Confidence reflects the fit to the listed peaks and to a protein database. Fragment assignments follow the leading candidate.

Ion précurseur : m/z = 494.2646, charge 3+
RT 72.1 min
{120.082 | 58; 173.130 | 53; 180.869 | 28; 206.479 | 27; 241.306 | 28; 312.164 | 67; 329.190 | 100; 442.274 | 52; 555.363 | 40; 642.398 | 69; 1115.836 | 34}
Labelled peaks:
329.19	y3
442.27	y4
555.36	y5
642.40	y6
312.16	y3-NH3
120.08	immonium F
ID: TTDFGAFVSLLPGR
Estimated confidence: fairly high
Elemental formula: C68H105N17O20; Theoretical neutral mass: 1479.7722 Da; Matched intensity: 69%; Bonds covered: 4 of 13; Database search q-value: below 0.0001

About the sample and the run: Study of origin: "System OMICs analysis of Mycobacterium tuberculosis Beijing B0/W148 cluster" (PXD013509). The sample was prepared from Mycobacterium tuberculosis. Conditions of this sample: material: cells; medium: Middlebrook 7H9 with OADC; extract: whole-cell lysate, in-gel trypsin digest. The proteins underwent trypsin digestion. Acquisition instrument: Q Exactive.